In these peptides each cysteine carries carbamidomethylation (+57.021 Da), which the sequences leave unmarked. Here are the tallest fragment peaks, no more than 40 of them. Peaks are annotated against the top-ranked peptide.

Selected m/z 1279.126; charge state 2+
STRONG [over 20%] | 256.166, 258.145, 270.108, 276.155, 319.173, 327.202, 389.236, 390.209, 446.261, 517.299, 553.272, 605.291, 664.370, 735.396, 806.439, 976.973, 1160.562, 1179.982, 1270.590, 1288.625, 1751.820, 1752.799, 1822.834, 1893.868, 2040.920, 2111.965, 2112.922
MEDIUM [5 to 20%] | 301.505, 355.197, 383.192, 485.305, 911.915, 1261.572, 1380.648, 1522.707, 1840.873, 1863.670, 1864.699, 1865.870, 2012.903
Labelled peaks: 446.26 -> y4 | 517.30 -> y5 | 1751.82 -> b17 | 664.37 -> y6 | 806.44 -> y8 | 1160.56 -> b12 | 256.17 -> b3 | 1893.87 -> b19 | 258.15 -> y2-H2O | 2111.97 -> b21 | 276.16 -> y2 | 976.97 -> y19++ | 735.40 -> y7 | 389.24 -> y3 | 605.29 -> b6 | 2040.92 -> b20 | 327.20 -> b4 | 1288.63 -> b13 | 1822.83 -> b18 | 1270.59 -> precursor-NH3++ | 911.92 -> b18++ | 1522.71 -> b15 | 1865.87 -> a19 | 1380.65 -> y13-NH3
Top candidate: AAIAYDIGGRGDQSFNDAAFAGLEK - 99%
Modifications: none; Molecular formula: C112H169N31O38; Calculated mass: 2556.2245 Da; Intensity explained: 73%; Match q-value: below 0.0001; Order not fixed by the main ion series: A1-I3, Y5-D6, I7-D12, S14-F15, N16-D17, E24-K25

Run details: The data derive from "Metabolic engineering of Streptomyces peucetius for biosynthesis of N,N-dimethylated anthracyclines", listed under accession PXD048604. Taxonomy: Streptomyces peucetius subsp. caesius. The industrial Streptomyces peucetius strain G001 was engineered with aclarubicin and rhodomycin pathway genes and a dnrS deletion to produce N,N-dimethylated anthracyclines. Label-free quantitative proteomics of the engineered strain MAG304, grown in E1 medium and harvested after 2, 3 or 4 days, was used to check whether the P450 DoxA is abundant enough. Peptides were generated by digestion with trypsin. Instrument and fragmentation method: Q Exactive HF, HCD.